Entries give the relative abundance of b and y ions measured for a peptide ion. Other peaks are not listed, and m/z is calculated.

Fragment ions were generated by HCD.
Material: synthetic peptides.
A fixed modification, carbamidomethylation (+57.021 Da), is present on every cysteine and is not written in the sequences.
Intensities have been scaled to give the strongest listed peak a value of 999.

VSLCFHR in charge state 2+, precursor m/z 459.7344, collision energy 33
619.277 = 999 (y4) | 819.393 = 962 (y6) | 175.119 = 631 (y1) | 732.361 = 570 (y5) | 459.246 = 430 (y3) | 187.108 = 217 (b2) | 312.178 = 191 (y2) | 410.200 = 158 (y6++) |
310.142 = 157 (y4++) | 366.684 = 139 (y5++)

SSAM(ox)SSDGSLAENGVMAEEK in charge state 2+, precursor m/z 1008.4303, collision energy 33
607.276 = 999 (y5) | 476.235 = 895 (y4) | 246.108 = 834 (b3) | 393.144 = 743 (b4) | 877.408 = 629 (y8) | 1077.488 = 594 (y10) | 276.155 = 525 (y2) | 405.198 = 425 (y3) |
1006.451 = 358 (y9) | 147.113 = 348 (y1)

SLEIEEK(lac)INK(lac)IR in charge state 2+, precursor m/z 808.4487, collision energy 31
201.123 = 999 (b2) | 330.166 = 698 (b3) | 1173.647 = 657 (y8) | 175.119 = 547 (y1) | 602.362 = 498 (y4) | 1044.605 = 495 (y7) | 715.446 = 448 (y5) | 915.562 = 408 (y6) |
288.203 = 259 (y2) | 1286.731 = 234 (y9) | 488.319 = 124 (y3) | 1415.774 = 119 (y10) | 443.250 = 119 (b4) | 572.293 = 102 (b5) | 901.451 = 51 (b7) | 643.869 = 37 (y9++) |
522.806 = 37 (y7++) | 587.327 = 18 (y8++) | 1014.535 = 9 (b8) | 1441.778 = 4 (b11)

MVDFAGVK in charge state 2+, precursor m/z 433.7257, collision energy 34
147.113 = 999 (y1) | 636.335 = 797 (y6) | 303.203 = 510 (y3) | 735.404 = 449 (y7) | 521.308 = 426 (y5) | 374.240 = 347 (y4) | 246.181 = 189 (y2) | 231.116 = 169 (b2) |
261.158 = 150 (y5++)

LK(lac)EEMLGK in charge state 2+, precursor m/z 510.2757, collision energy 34
204.134 = 999 (y2) | 147.113 = 765 (y1) | 706.344 = 681 (y6) | 314.207 = 438 (b2) | 317.218 = 437 (y3) | 448.259 = 301 (y4) | 577.301 = 218 (y5) | 906.460 = 196 (y7) |
572.293 = 109 (b4) | 443.250 = 106 (b3)